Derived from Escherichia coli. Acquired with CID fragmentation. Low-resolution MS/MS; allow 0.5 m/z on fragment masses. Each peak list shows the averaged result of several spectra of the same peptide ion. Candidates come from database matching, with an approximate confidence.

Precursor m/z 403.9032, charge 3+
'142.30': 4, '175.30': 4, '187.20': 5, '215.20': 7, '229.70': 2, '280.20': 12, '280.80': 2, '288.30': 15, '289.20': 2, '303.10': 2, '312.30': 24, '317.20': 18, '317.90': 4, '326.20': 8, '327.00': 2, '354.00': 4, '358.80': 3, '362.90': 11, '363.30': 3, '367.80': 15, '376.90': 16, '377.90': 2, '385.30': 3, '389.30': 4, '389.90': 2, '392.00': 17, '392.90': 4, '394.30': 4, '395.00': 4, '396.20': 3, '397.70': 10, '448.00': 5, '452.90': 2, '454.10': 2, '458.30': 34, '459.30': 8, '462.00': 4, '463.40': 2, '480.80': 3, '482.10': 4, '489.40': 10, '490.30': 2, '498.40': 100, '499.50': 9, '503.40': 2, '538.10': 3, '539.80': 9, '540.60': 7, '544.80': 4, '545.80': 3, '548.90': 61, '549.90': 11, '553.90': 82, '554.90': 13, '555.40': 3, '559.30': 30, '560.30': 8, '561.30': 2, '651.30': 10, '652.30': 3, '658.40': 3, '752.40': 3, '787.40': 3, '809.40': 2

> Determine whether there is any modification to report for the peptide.
No, nothing to report.

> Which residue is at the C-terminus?
R (arginine).

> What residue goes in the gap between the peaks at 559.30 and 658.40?
Peak-to-peak difference 99.10; matches valine (V), residue mass 99.07.

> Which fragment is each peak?
498.40 y9++
548.90 y10++
458.30 y4
559.30 y5
317.20 b6-H2O++
376.90 b7++
367.80 b7-H2O++
288.30 y2
280.20 y5++
489.40 y9-H2O++
651.30 b6
539.80 y10-H2O++
326.20 b6++
459.30 y4 13C
560.30 y5 13C
215.20 b2
187.20 a2
394.30 y7++
787.40 y7
752.40 b7
652.30 b6 13C
658.40 y6
809.40 b8

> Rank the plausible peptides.
LTAHEVTGLIR
Match confidence: 99%

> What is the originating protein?
Anaerobic glycerol-3-phosphate dehydrogenase subunit A (glpA, P0A9C0), residues 169 to 179.

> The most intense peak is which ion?
The signal at m/z 498.40 is annotated y9++: the last 9 residues (AHEVTGLIR), charge 2+.

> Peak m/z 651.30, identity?
The ion at m/z 651.30 is b6, corresponding to the first 6 residues (LTAHEV), charge 1+.